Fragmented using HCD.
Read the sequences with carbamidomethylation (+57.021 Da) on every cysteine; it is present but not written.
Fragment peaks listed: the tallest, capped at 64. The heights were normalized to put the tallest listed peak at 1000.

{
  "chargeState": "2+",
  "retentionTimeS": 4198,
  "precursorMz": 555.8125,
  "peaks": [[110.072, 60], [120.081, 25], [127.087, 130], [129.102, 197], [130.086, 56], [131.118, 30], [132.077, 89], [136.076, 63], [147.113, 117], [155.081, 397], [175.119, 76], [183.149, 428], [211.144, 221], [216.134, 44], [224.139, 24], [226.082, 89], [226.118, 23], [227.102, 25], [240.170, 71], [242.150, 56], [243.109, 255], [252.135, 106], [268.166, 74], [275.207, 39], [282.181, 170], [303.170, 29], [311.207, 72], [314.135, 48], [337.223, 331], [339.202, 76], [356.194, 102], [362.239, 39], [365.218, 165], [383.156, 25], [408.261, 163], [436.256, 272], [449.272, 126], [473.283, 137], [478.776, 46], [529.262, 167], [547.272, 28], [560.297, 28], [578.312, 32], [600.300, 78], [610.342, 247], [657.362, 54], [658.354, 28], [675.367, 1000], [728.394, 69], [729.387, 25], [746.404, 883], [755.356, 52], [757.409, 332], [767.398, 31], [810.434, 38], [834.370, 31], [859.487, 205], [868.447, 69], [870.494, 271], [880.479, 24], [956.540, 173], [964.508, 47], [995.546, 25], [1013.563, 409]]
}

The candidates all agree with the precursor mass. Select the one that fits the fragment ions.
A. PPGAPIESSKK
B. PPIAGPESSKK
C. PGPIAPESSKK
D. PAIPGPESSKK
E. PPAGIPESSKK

Choose C, PGPIAPESSKK. A count of matched b and y ions gives 9 for A, 9 for B, 16 for C, 10 for D and 9 for E.

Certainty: 0.99
Ion assignments:
* 127.087 = a2
* 129.102 = y1-H2O
* 130.086 = y1-NH3
* 147.113 = y1
* 155.081 = b2
* 183.149 = internal PI-CO
* 211.144 = internal PI
* 216.134 = internal SK
* 224.139 = a3
* 227.102 = internal PE
* 252.135 = b3
* 268.166 = internal GPI
* 275.207 = y2
* 282.181 = internal PIA
* 314.135 = internal PES
* 337.223 = a4
* 339.202 = internal GPIA
* 362.239 = y3
* 365.218 = b4
* 408.261 = a5
* 436.256 = b5
* 449.272 = y4
* 478.776 = y9 2+
* 529.262 = internal PESSK
* 578.312 = y5
* 657.362 = y6-H2O
* 675.367 = y6
* 728.394 = y7-H2O
* 746.404 = y7
* 859.487 = y8
* 956.540 = y9
* 964.508 = b10
* 995.546 = y10-H2O
* 1013.563 = y10
Probably co-isolated: NQLFHAVQR (2+, m/z 556.80): y1 175.119, b2 243.109, b3 356.194, y4 473.283, y5 610.342, y6 757.409, y7 870.494